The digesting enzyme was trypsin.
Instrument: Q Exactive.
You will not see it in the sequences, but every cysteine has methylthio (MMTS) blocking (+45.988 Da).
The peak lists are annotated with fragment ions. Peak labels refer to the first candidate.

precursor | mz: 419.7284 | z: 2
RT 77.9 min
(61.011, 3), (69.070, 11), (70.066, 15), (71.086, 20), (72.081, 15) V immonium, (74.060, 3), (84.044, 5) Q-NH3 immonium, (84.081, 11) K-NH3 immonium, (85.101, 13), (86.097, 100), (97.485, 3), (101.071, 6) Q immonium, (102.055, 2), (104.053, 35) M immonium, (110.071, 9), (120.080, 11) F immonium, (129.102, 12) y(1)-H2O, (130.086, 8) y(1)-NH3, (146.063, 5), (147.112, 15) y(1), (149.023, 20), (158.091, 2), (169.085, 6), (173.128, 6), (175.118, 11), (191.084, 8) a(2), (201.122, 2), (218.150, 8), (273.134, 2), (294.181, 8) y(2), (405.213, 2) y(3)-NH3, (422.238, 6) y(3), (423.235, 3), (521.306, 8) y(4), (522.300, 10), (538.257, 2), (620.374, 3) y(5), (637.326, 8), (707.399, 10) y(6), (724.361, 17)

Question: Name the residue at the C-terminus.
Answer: That is lysine (K).

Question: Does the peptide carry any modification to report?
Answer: Nope.

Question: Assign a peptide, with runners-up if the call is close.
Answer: MSVVQFK
Match confidence: high
Runners-up: nothing close

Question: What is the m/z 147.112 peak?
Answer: Ion y(1) is the peak at m/z 147.112: the last residue (K), charge 1+.